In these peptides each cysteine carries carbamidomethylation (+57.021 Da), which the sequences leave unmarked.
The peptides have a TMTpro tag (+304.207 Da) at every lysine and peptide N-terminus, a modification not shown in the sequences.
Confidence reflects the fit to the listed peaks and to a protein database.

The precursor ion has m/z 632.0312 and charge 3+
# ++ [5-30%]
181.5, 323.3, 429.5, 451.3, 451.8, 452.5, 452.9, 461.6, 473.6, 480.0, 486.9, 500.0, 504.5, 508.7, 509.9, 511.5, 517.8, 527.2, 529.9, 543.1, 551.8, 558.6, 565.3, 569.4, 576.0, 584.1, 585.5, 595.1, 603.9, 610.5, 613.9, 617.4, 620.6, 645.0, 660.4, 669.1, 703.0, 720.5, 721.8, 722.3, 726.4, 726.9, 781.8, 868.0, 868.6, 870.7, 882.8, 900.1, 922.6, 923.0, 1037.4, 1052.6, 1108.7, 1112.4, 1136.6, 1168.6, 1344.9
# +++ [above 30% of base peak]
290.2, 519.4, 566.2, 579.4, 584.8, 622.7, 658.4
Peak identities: 658.4: b8(2+), 519.4: b6(2+), 290.2: y2(2+), 579.4: y2, 584.8: b7(2+), 576.0: b7-H2O(2+), 565.3: b2, 726.4: y3, 1168.6: b7, 451.3: y1, 429.5: y4(2+), 1037.4: b6, 486.9: y5(2+), 721.8: y9(2+), 922.6: b5
Matches:
1. FLPFLDMFQK, 99%
Molecular formula: C80[13C]14H142N14[15N]4O20S
Intensity explained: 41%
Organism: Mus musculus
Residues the ladder does not order: P3-L5

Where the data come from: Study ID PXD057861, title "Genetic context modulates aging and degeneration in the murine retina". Sampled organism(s): Mus musculus. Conditions of this sample: material: retina; mixed conditions: nine mouse strains at 4, 12 and 18 months, both sexes, plus pooled carrier channel. The proteins had been digested by trypsin. Fragmentation: CID; instrument: Orbitrap Eclipse. Expect fragment mass errors of up to 0.5 m/z.